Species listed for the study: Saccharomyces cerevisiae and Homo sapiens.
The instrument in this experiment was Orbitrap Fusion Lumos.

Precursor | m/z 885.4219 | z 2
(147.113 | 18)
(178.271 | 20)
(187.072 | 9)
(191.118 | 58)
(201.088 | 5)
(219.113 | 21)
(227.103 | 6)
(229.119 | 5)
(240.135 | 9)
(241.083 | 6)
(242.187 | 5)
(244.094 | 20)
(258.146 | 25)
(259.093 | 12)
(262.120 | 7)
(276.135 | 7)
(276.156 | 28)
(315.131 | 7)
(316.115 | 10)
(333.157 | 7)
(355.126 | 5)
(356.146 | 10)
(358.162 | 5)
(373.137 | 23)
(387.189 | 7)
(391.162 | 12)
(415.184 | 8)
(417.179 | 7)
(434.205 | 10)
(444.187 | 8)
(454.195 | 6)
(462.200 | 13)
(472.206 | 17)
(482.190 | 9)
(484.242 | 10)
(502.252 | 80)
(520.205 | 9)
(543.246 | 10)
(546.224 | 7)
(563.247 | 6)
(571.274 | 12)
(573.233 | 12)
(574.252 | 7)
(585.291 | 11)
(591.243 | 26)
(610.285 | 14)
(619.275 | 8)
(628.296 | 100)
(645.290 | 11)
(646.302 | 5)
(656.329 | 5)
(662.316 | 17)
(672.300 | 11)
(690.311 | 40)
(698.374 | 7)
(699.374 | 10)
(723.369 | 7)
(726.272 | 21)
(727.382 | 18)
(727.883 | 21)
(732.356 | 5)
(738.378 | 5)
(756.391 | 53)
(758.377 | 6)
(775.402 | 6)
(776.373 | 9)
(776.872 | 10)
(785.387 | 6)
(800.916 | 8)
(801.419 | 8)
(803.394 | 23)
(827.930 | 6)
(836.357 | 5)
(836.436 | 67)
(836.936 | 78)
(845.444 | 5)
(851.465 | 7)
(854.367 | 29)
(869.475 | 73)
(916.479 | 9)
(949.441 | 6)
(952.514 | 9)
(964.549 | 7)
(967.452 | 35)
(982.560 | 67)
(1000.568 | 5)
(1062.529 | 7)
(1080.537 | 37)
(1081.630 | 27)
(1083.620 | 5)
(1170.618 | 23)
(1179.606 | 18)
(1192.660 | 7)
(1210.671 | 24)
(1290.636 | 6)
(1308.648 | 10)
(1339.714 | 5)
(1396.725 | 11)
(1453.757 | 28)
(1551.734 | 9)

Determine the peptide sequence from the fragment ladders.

With m/z 885.4219 and charge 2+, the precursor has a neutral mass of 1768.829 Da.

From a start of water plus a proton (19.018), the y ions read from the C-terminal end:
y1 147.113: +128.095 = K
y2 276.156: +129.043 = E
y4 502.252: +226.096 = a gap that could be E + P
y(n) 726.272: +224.020 = residues not identified by this step
y(n) 854.367: +128.095 = K
y(n) 967.452: +113.085 = L/I
y(n) 1080.537: +113.085 = L/I
y(n) 1179.606: +99.069 = V
y(n) 1308.648: +129.042 = E
y(n) 1551.734: +243.086 = a gap that could be D + Q, or E + N, or G + W
Beyond the last y ion, up to the whole peptide (MH+): 218.10 = a gap that could be A + F

b series, reading in from the N-terminus, initial value a proton (1.007):
b2 219.113: +218.106 = a gap that could be A + F
b3 276.135: +57.022 = G
b4 333.157: +57.022 = G
b5 462.200: +129.043 = E
b6 591.243: +129.043 = E
b7 690.311: +99.068 = V
b8 803.394: +113.083 = L/I
b9 916.479: +113.085 = L/I

The steps fix <gap 218.106>GGEEVLLK<gap 224.020><gap 226.096>EK, where a mass stands for residues that they leave open. Read L as L or I.

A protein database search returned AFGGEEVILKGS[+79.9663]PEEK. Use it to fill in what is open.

218.106 Da is AF, whose residues add up to 218.106.
224.020 Da is GS[+79.9663], whose residues add up to 224.020.
226.096 Da is PE, whose residues add up to 226.095.
The peptide's calculated mass is 1768.828 Da.

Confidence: near certain, 99%
Interpreted peaks:
- 628.296: y6-H3PO4
- 502.252: y4
- 836.936: precursor-H3PO4(2+) 13C
- 869.475: y8-H3PO4
- 836.436: precursor-H3PO4(2+)
- 982.560: y9-H3PO4
- 191.118: a2
- 756.391: y7-H3PO4
- 690.311: b7
- 1080.537: y9
- 967.452: y8
- 854.367: y7
- 276.156: y2
- 1453.757: y14-H3PO4
- 1081.630: y10-H3PO4
- 591.243: b6
- 258.146: y2-H2O
- 1210.671: y11-H3PO4
- 803.394: b8
- 1170.618: b12-H3PO4
- 373.137: internal-GGEE
- 219.113: b2
- 726.272: y6
- 727.883: y14-H3PO4(2+) 13C
- 244.094: internal-GGE
- 147.113: y1
- 1179.606: y10
- 727.382: y14-H3PO4(2+)
- 662.316: a7
- 462.200: b5
- 391.162: internal-FGGE
- 571.274: y5-H3PO4
- 573.233: b6-H2O
- 259.093: internal-EE
- 1396.725: b14-H3PO4
- 672.300: b7-H2O
- 316.115: internal-GEE
- 1308.648: y11
- 356.146: internal-PEE
- 776.872: y14(2+) 13C
- 434.205: a5
- 484.242: y4-H2O
- 187.072: internal-GE
- 776.373: y14(2+)
- 916.479: b9
- 1551.734: y14
- 444.187: b5-H2O
- 801.419: y15-H3PO4(2+) 13C
- 415.184: internal-GEEV
- 800.916: y15-H3PO4(2+)
- 333.157: b4
- 276.135: b3
- 1062.529: y9-H2O
- 387.189: y3-H2O
- 262.120: internal-FGG
- 1290.636: y11-H2O
- 227.103: internal-PE
- 775.402: a8
- 563.247: a6
- 949.441: y8-H2O
- 785.387: b8-H2O
- 241.083: internal-EE-H2O
- 1339.714: y12-H3PO4
- 358.162: internal-EEV
- 242.187: internal-LK
- 229.119: internal-EV
- 836.357: y7-H2O